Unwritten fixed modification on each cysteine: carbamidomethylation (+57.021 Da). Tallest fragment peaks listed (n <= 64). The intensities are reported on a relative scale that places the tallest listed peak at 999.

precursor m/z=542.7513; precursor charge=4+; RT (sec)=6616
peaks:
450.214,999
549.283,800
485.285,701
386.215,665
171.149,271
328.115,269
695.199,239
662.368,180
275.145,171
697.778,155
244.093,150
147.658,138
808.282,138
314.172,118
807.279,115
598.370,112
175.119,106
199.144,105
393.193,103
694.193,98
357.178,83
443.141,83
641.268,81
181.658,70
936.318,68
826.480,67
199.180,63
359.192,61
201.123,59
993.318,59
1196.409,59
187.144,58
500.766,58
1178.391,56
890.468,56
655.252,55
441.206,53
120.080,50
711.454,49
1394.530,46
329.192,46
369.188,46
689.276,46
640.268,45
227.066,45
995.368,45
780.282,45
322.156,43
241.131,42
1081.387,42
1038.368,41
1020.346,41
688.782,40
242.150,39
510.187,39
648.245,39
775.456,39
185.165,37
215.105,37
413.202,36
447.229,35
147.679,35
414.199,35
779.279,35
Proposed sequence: VVDPDDIETLQDLIVGAM[+15.9949]R and an iron(III) ion in place of three protons (+52.911 Da), position not fixed by the fragments
Assignment confidence: 90%
Protein: Nucleoid-associated protein Rv3716c (Rv3716c, P9WNR9); Neutral mass: 2166.976 Da
Ions assigned: 171.149 is a2, 175.119 is y1, 199.144 is b2, 215.105 is int. VD, 242.150 is int. LQ, 244.093 is int. QD, 275.145 is y5++, 314.172 is b3, 322.156 is y2, 329.192 is y3-CH4SO, 357.178 is int. LQD, 386.215 is y4-CH4SO, 393.193 is y3, 450.214 is y4, 485.285 is y5-CH4SO, 500.766 is y9-H2O++, 549.283 is y5, 598.370 is y6-CH4SO, 662.368 is y6, 694.193 is b6, 711.454 is y7-CH4SO, 775.456 is y7, 779.279 is a7, 807.279 is b7, 826.480 is y8-CH4SO, 890.468 is y8, 936.318 is b8

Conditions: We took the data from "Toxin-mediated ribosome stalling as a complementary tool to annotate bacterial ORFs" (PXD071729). In terms of species, the sample is from Mycobacterium tuberculosis H37Rv. Proteins were digested with trypsin. MS/MS acquired on Orbitrap Eclipse.